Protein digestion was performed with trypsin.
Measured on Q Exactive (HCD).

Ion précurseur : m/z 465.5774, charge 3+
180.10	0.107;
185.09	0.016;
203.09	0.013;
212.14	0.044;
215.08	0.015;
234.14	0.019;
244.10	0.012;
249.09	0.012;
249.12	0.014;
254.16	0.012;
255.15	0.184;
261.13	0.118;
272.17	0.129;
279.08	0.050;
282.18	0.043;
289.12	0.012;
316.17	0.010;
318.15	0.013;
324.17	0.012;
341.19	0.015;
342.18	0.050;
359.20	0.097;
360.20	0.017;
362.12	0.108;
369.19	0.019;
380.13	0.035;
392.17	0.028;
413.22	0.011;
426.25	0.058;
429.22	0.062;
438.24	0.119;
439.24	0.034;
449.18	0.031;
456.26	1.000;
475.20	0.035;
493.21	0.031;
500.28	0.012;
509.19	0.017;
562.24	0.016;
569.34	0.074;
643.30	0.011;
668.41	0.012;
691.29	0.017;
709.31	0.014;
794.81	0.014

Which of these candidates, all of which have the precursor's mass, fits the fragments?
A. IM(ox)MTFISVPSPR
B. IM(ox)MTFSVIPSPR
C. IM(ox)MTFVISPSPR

Answer: B (IM(ox)MTFSVIPSPR). The matched b and y ions number 6 for A, 8 for B and 6 for C.

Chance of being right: 98%
Matched peaks: 456.26 [y4], 255.15 [y2-NH3], 272.17 [y2], 438.24 [y4-H2O], 261.13 [b2], 362.12 [internal M(ox)MT-H2O], 359.20 [y3], 569.34 [y5], 429.22 [b4-CH4SO], 342.18 [y3-NH3], 279.08 [internal M(ox)M], 475.20 [b4-H2O], 380.13 [internal M(ox)MT], 493.21 [b4], 392.17 [b3], 185.09 [internal PS], 341.19 [y3-H2O], 709.31 [b6-H2O], 249.12 [internal TF], 254.16 [y2-H2O], 668.41 [y6]